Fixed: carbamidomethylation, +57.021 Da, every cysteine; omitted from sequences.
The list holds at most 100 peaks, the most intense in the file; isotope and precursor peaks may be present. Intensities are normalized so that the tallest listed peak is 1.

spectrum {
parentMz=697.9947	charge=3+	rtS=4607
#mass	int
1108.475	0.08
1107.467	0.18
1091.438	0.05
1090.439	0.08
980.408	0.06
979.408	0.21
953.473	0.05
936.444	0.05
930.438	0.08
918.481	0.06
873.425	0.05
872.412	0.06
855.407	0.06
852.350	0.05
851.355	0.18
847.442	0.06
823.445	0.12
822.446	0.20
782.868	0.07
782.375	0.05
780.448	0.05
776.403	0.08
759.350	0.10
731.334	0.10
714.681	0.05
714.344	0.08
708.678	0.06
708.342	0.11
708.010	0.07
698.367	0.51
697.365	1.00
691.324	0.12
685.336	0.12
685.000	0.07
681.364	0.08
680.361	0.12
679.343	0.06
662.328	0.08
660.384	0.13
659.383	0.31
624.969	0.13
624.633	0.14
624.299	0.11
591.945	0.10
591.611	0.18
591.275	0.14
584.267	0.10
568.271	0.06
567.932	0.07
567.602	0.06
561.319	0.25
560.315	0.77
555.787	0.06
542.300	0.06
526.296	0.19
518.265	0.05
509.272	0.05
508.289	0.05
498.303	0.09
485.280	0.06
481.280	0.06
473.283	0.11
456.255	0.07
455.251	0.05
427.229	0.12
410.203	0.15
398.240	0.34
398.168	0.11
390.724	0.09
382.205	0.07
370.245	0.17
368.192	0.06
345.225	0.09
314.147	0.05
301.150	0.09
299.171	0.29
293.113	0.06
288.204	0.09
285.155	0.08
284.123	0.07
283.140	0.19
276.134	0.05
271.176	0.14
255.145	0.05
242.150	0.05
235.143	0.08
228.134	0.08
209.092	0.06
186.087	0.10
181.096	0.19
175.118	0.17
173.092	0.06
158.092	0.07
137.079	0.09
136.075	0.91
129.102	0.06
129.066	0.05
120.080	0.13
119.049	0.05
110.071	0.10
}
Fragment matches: y1 +R at 175.12; y2 +L at 288.20; y5 +CNE at 691.32; y6 +C at 851.36; y7 +Q at 979.41; y8 +Q at 1107.47; b3 +GPQ at 283.14; b7 at 759.35; b8 +L at 872.41; y1-NH3 at 158.09; y2-NH3 at 271.18; y8-NH3 at 1090.44; b8-NH3 at 855.41; a3 at 255.15; internal QQG at 314.15; immonium Y at 136.08; immonium Y+i at 137.08; y7+i at 980.41; y8-NH3+i at 1091.44; y8+i at 1108.48
Putative peptide: GPQQGYQLLQQCCNELR - secure
Mods: only the fixed ones | Molecular formula: C86H138N28O29S2 | Share of listed intensity explained: 23% | Cleavages seen: 9 of 16 | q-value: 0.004 | From protein: 2S seed storage protein 3 (AT2S3, P15459) | Measured neutral mass: 2090.962 Da | Termini: one end was not made by the enzyme | Order not shown by the fragments: G1-Q3, Q4-Q7, C13-E15

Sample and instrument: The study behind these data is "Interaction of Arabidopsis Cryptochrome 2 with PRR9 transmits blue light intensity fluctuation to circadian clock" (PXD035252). The sample originates from Arabidopsis thaliana. Sample details: genotype: PRR9:PRR9-GFP transgenic; material: seedlings; treatment: blue light 40 µmol m-2 s-1; time: 5 h blue light from ZT0 (ZT5); medium: MS medium with 3% sucrose; extract: GFP-Trap immunoprecipitation of PRR9-GFP, on-bead trypsin digest. Proteolysis was carried out with trypsin. Instrument and fragmentation method: Orbitrap Fusion Lumos, HCD.